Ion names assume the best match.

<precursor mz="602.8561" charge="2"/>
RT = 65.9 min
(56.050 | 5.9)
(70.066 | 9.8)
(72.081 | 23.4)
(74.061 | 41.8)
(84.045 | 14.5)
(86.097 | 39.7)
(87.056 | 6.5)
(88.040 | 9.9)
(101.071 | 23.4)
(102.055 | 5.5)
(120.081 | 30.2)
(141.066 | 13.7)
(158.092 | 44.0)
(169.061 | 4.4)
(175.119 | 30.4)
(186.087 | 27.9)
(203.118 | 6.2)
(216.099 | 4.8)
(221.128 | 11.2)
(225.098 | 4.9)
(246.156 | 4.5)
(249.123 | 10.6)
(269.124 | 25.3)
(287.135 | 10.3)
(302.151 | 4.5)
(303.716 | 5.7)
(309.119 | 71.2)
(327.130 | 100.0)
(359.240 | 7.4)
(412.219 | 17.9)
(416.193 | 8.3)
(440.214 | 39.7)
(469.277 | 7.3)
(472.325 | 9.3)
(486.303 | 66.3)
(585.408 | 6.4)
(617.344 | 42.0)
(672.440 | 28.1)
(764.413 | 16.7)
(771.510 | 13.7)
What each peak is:
ion	m/z
imm(V)	72.081
imm(T)	74.061
imm(L/I)	86.097
a1	87.056
imm(F)	120.081
a2	158.092
b2-17	169.061
y1	175.119
b2	186.087
y2	246.156
b3-18	269.124
b3	287.135
y3	359.240
b4-18	416.193
y4	472.325
y5	585.408
y6	672.440
y7	771.510
Interpretation: NATFVSLLLAR, probability 0.99
Elemental formula: C55H93N15O15; Calculated mass: 1203.6976 Da; Precursor mass error: +0.1 ppm; Explained intensity: 42%; Observed mass: 1203.698 Da; Order not fixed by the main ion series: N1-A2

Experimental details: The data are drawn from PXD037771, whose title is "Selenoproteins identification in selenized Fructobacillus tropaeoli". Material from Fructobacillus tropaeoli was analysed. Recorded for this sample: strain: CRL 2034; material: cell-free extract; medium: MRSf; time: 24 h growth; extract: size-exclusion chromatography selenium peak fraction, trypsin digest. enzyme=trypsin. Spectra were acquired by HCD fragmentation; the instrument was Q Exactive HF.